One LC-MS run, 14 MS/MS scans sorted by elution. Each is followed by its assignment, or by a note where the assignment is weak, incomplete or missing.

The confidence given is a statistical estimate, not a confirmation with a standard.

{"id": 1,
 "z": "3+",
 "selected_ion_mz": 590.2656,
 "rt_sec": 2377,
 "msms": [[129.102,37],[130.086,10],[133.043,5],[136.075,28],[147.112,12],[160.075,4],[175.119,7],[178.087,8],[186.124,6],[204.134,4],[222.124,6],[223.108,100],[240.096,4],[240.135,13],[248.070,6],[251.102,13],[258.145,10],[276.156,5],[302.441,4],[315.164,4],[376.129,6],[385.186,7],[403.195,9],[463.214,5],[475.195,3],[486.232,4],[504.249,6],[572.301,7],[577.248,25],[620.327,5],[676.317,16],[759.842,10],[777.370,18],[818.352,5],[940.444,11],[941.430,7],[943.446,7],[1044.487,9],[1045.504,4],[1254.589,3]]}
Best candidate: SYSC(cam)QVTH(cam)EGSTVEK
Confidence: doubtful
Other contenders: SYSC(cam)QVTHE(cam)GSTVEK [doubtful]
Localization is not certain.
Peak identities (top candidate): 147.112 = y1; 276.156 = y2; 620.327 = y6; 943.446 = y8; 1044.487 = y9; 759.842 = y13++; 251.102 = b2; 129.102 = y1-H2O; 130.086 = y1-NH3; 258.145 = y2-H2O; 463.214 = y8-H2O++; 1254.589 = y11-NH3; 223.108 = a2; 248.070 = SC(cam) internal; 376.129 = SC(cam)Q internal; 475.195 = SC(cam)QV internal; 133.043 = C(cam) immonium; 136.075 = Y immonium

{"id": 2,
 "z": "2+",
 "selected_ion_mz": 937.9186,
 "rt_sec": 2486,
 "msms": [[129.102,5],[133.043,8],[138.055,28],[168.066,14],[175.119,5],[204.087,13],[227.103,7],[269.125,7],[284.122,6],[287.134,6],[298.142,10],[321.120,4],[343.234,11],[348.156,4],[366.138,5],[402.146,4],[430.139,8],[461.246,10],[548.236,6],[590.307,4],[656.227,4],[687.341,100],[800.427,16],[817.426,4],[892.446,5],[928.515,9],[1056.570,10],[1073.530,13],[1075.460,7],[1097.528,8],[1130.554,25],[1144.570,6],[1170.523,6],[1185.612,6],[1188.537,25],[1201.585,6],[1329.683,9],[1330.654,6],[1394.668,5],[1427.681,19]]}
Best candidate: EGTC(cam)PEAPTDEC(cam)K(cam)PVK
Confidence: doubtful
Other contenders: EGTC(cam)PEAPTDE(cam)C(cam)KPVK [doubtful]
Localization is not certain.
Peak identities (top candidate): 343.234 = y3; 817.426 = y6; 1130.554 = y9; 1201.585 = y10; 1427.681 = y12; 129.102 = y1-H2O; 430.139 = b4-H2O; 656.227 = b6-H2O; 133.043 = C(cam) immonium

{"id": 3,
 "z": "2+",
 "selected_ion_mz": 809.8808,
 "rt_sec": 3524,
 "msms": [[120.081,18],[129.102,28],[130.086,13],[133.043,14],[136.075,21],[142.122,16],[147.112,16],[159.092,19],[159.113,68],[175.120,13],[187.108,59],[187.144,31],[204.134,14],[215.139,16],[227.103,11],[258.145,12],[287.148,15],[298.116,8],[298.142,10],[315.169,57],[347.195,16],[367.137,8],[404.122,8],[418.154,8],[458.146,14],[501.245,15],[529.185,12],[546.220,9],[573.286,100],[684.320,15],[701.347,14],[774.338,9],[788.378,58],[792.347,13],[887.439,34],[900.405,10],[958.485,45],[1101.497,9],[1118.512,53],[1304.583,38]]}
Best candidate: SVQWC(cam)AVSQPEAT(fo)K
Confidence: fairly confident
Peak identities: 147.112 = y1; 347.195 = y3; 573.286 = y5; 701.347 = y6; 788.378 = y7; 887.439 = y8; 958.485 = y9; 1118.512 = y10; 1304.583 = y11; 187.108 = b2; 315.169 = b3; 501.245 = b4; 129.102 = y1-H2O; 130.086 = y1-NH3; 258.145 = y2-H2O; 684.320 = y6-NH3; 1101.497 = y10-NH3; 298.142 = b3-NH3; 900.405 = b8-H2O; 159.113 = a2; 227.103 = PE internal; 418.154 = WC(cam)A internal; 133.043 = C(cam) immonium; 159.092 = W immonium

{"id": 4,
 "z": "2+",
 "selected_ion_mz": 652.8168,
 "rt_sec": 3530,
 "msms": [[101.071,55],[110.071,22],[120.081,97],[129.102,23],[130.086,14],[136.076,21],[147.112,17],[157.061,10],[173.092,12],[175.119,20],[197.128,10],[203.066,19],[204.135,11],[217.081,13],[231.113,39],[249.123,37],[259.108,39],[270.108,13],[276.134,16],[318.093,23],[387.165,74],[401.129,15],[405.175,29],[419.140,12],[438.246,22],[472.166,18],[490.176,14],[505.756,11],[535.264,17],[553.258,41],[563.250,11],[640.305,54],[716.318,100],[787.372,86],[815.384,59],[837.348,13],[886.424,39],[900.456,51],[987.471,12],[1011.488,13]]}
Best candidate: EFQLFSS(fo)PHGK
Confidence: tentative
Other contenders: EFQLFS(fo)SPHGK [doubtful]
Localization is not certain.
Peak identities (top candidate): 147.112 = y1; 204.135 = y2; 438.246 = y4; 640.305 = y6; 787.372 = y7; 900.456 = y8; 405.175 = b3; 129.102 = y1-H2O; 130.086 = y1-NH3; 535.264 = y5-H2O; 1011.488 = y9-NH3; 505.756 = y9-H2O++; 259.108 = b2-H2O; 387.165 = b3-H2O; 249.123 = a2; 203.066 = SS(fo) internal; 276.134 = FQ internal; 101.071 = Q immonium; 110.071 = H immonium; 120.081 = F immonium

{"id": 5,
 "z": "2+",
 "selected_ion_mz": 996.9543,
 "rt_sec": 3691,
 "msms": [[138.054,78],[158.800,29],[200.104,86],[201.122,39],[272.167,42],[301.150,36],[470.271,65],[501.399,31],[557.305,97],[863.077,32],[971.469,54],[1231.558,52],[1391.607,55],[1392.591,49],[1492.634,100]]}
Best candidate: no confident match

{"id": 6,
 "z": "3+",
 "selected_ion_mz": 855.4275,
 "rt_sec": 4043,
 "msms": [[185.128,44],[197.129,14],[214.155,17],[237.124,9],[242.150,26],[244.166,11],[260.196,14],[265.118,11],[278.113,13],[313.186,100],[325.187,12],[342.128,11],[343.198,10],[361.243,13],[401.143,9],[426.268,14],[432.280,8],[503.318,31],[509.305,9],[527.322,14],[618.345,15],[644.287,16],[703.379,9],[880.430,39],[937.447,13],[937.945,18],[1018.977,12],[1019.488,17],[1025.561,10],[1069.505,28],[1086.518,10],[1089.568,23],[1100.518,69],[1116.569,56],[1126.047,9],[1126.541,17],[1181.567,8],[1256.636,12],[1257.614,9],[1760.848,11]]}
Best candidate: AIQLTYNPDES(fo)SKPNM(ox)IDAATLK
Confidence: tentative
Other contenders: AIQLTYNPDESS(fo)KPNM(ox)IDAATLK [tentative]
Localization is not certain.
Peak identities (top candidate): 260.196 = y2; 361.243 = y3; 432.280 = y4; 503.318 = y5; 618.345 = y6; 1089.568 = y10; 1760.848 = y16; 937.945 = y17++; 1019.488 = y18++; 1126.541 = y20++; 185.128 = b2; 313.186 = b3; 426.268 = b4; 527.322 = b5; 1025.561 = y10-CH4SO; 1181.567 = y21-H2O++; 509.305 = b5-H2O; 214.155 = IQ-CO internal; 237.124 = TY-CO internal; 242.150 = IQ internal; 265.118 = TY internal; 278.113 = YN internal; 325.187 = QLT-H2O internal; 342.128 = PDE internal; 343.198 = QLT internal

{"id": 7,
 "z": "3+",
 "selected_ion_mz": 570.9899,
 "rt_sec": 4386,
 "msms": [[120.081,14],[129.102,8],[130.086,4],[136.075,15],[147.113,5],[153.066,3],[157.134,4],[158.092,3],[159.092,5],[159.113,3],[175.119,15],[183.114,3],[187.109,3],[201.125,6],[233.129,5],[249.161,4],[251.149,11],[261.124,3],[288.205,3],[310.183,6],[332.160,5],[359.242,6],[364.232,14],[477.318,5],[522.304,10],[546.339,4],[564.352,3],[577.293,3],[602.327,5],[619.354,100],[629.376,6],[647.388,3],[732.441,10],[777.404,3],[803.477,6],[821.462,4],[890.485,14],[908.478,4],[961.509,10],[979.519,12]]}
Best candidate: IHLISTQS(fo)AIPYALR
Confidence: leaning
Other contenders: IHLIST(fo)QSAIPYALR [doubtful]
Localization is not certain.
Peak identities (top candidate): 175.119 = y1; 288.205 = y2; 359.242 = y3; 522.304 = y4; 619.354 = y5; 310.183 = y5++; 732.441 = y6; 803.477 = y7; 251.149 = b2; 364.232 = b3; 477.318 = b4; 564.352 = b5; 908.478 = b8; 979.519 = b9; 158.092 = y1-NH3; 602.327 = y5-NH3; 546.339 = b5-H2O; 647.388 = b6-H2O; 890.485 = b8-H2O; 961.509 = b9-H2O; 183.114 = IS-H2O internal; 201.125 = IS internal; 233.129 = PY-CO internal; 261.124 = PY internal; 332.160 = PYA internal; 136.075 = Y immonium

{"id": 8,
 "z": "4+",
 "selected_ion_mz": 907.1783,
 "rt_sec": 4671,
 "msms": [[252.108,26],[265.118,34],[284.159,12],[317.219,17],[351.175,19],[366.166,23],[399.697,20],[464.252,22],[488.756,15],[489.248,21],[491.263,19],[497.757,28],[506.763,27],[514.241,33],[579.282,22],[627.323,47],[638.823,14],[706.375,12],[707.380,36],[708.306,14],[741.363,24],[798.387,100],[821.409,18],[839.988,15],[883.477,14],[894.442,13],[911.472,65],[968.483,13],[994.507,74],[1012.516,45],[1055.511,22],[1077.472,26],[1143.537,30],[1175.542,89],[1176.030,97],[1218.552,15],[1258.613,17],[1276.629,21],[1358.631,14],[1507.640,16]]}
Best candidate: no peptide assigned

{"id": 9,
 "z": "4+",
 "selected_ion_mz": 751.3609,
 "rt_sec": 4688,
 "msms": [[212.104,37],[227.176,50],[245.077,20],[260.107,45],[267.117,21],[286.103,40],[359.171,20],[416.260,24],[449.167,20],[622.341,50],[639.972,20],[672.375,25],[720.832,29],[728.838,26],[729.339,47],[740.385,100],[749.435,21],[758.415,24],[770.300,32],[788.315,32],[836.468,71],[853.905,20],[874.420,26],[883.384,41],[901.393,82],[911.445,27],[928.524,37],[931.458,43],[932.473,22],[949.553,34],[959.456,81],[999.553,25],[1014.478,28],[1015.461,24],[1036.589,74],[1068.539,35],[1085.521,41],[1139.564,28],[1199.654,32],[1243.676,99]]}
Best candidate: GGHFC(cam)GATLIAPNFVM(diox)SAAHC(cam)VANVNVR
Confidence: tentative
Peak identities: 672.375 = y6; 1068.539 = y9; 1139.564 = y10; 853.905 = y15++; 959.456 = y17++; 639.972 = y17+++; 788.315 = b8; 901.393 = b9; 1014.478 = b10; 1085.521 = b11; 770.300 = b8-H2O; 883.384 = b9-H2O; 359.171 = PNF internal

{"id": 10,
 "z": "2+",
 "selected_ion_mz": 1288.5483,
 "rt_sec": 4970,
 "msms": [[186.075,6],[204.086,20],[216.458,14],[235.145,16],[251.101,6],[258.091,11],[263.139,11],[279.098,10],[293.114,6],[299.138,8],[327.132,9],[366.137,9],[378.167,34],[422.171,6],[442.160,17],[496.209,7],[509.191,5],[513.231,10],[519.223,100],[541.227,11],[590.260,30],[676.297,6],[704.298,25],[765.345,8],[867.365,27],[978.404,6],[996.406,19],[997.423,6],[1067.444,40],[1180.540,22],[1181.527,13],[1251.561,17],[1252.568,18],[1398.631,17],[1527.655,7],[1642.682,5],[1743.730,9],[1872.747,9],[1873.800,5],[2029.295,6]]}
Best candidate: VYDYYETDEFAIAEYNAPC(cam)S(fo)K
Confidence: fairly confident
Peak identities: 422.171 = y3; 519.223 = y4; 590.260 = y5; 867.365 = y7; 996.406 = y8; 1067.444 = y9; 1180.540 = y10; 1251.561 = y11; 1398.631 = y12; 1527.655 = y13; 1642.682 = y14; 1743.730 = y15; 263.139 = b2; 378.167 = b3; 541.227 = b4; 704.298 = b5; 978.404 = y8-H2O; 235.145 = a2; 513.231 = a4; 676.297 = a5; 251.101 = YD-CO internal; 258.091 = PC(cam) internal; 279.098 = YD internal; 293.114 = YE internal; 299.138 = YY-CO internal; 327.132 = YY internal; 442.160 = YDY internal; 509.191 = YETD internal; 1252.568 = y11 isotope

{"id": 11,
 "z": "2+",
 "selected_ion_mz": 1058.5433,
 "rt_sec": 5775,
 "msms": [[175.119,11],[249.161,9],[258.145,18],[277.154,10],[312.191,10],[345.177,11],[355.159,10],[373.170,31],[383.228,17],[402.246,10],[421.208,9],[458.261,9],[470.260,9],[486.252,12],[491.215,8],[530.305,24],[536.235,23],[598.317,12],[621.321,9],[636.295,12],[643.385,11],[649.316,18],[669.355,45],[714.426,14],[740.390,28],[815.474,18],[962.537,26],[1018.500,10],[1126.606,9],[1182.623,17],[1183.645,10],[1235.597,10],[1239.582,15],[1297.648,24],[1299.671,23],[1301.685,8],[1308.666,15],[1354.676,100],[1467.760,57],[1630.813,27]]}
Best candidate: IDSGLYLGS(fo)GYFTAIQNLR
Confidence: fairly confident
Peak identities: 175.119 = y1; 402.246 = y3; 530.305 = y4; 643.385 = y5; 714.426 = y6; 815.474 = y7; 962.537 = y8; 1182.623 = y10; 1297.648 = y11; 1354.676 = y12; 1467.760 = y13; 1630.813 = y14; 373.170 = b4; 486.252 = b5; 649.316 = b6; 355.159 = b4-H2O; 345.177 = a4; 458.261 = a5; 621.321 = a6; 249.161 = LY-CO internal; 258.145 = SGL internal; 277.154 = LY internal; 421.208 = SGLY internal

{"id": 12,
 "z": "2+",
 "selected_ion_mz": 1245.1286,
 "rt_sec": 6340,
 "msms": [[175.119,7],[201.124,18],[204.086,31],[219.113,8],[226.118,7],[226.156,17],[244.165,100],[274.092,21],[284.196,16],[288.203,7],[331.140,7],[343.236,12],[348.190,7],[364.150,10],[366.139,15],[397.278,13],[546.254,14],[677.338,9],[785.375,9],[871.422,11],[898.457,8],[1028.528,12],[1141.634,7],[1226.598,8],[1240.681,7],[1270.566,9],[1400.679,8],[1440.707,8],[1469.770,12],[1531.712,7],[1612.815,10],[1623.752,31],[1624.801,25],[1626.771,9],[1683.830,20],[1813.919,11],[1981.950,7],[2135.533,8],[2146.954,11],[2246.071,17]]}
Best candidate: SLFTDLEAE(me)NDVLHC(cam)VAFAVPK
Confidence: leaning
Other contenders: SLFTDLEAEND(me)VLHC(cam)VAFAVPK [doubtful]
Localization is not certain.
Peak identities (top candidate): 244.165 = y2; 343.236 = y3; 1028.528 = y9; 1141.634 = y10; 1240.681 = y11; 1469.770 = y13; 1612.815 = y14; 1683.830 = y15; 201.124 = b2; 348.190 = b3; 677.338 = b6; 2246.071 = b20; 226.156 = y2-H2O; 546.254 = b5-H2O; 219.113 = AF internal; 331.140 = C(cam)VA internal; 364.150 = FTD internal

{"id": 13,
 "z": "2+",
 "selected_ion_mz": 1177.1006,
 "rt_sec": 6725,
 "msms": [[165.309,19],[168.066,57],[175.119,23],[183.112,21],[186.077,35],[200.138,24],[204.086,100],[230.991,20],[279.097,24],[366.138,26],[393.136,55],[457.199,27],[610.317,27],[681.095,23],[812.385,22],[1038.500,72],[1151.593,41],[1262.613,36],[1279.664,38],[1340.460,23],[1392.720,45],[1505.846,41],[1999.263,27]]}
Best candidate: not identified

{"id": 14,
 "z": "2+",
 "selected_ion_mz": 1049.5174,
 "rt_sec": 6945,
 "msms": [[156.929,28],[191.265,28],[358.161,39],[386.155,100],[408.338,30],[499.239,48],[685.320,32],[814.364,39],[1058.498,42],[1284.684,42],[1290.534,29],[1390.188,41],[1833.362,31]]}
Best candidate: (fo)-EDLIWELLNQAQEHFGK
Confidence: tentative
Peak identities: 1058.498 = y9; 1284.684 = y11; 386.155 = b3; 499.239 = b4; 685.320 = b5; 814.364 = b6; 358.161 = a3

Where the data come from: The sample was sourced from Homo sapiens. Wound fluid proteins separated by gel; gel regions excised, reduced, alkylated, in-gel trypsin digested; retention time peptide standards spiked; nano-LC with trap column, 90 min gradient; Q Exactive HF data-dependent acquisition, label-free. Sample details: material: wound fluid; clinical group: fingertip amputation wound; treatment: silicone finger cap. Digest: trypsin. Acquisition was done on Q Exactive HF.